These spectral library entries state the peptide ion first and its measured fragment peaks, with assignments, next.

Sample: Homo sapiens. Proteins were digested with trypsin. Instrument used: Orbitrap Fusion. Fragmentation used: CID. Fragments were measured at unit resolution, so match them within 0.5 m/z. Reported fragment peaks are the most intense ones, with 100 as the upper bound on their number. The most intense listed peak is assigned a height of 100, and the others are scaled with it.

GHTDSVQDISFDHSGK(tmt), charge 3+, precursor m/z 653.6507
mz=647.72 int=100 precursor-18^3; mz=641.98 int=54; mz=882.97 int=48 y14^2
mz=621.74 int=30; mz=832.43 int=20 y13^2; mz=560.42 int=14 y8^2
mz=774.96 int=11 y12^2; mz=644.62 int=9; mz=635.98 int=8
mz=619.01 int=7; mz=645.42 int=7; mz=874.05 int=6 y14-18^2
mz=632.91 int=6; mz=673.28 int=5; mz=731.41 int=5 y11^2
mz=433.25 int=5 y2; mz=520.27 int=5 y3; mz=720.40 int=5 b13^2
mz=618.01 int=4 y9^2; mz=681.64 int=4; mz=376.15 int=4 y1
mz=632.06 int=4; mz=754.66 int=3; mz=195.06 int=3 b2
mz=840.26 int=3 b8; mz=682.33 int=3 y10^2; mz=329.19 int=3 y4^2
mz=823.20 int=3; mz=604.69 int=3; mz=1150.53 int=2
mz=296.16 int=2 b3; mz=643.68 int=2; mz=230.14 int=2
mz=234.10 int=2; mz=883.95 int=2; mz=860.43 int=2
mz=880.07 int=2; mz=772.44 int=2; mz=532.76 int=2
mz=706.24 int=2; mz=669.45 int=2; mz=503.99 int=2
mz=822.22 int=2; mz=278.22 int=2; mz=664.37 int=2
mz=586.37 int=2; mz=594.38 int=2; mz=794.84 int=2
mz=553.65 int=2; mz=634.08 int=2; mz=505.22 int=2
mz=640.26 int=1; mz=688.48 int=1; mz=320.08 int=1
mz=670.07 int=1; mz=744.94 int=1; mz=800.24 int=1
mz=839.21 int=1; mz=801.57 int=1; mz=638.15 int=1
mz=576.62 int=1; mz=634.90 int=1; mz=588.40 int=1
mz=411.13 int=1; mz=661.37 int=1; mz=623.33 int=1
mz=639.21 int=1; mz=855.77 int=1; mz=648.69 int=1
mz=630.67 int=1; mz=1302.45 int=1; mz=895.36 int=1
mz=574.64 int=1; mz=487.31 int=1; mz=833.19 int=1
mz=620.40 int=1; mz=902.69 int=1; mz=892.41 int=1
mz=865.41 int=1; mz=637.40 int=1; mz=462.23 int=1
mz=760.43 int=1; mz=841.23 int=1 b8 iso1; mz=1006.42 int=1
mz=605.79 int=1; mz=572.74 int=1; mz=790.03 int=1
mz=358.12 int=1; mz=763.76 int=1; mz=480.08 int=1
mz=393.15 int=1
Posterior probability: 99%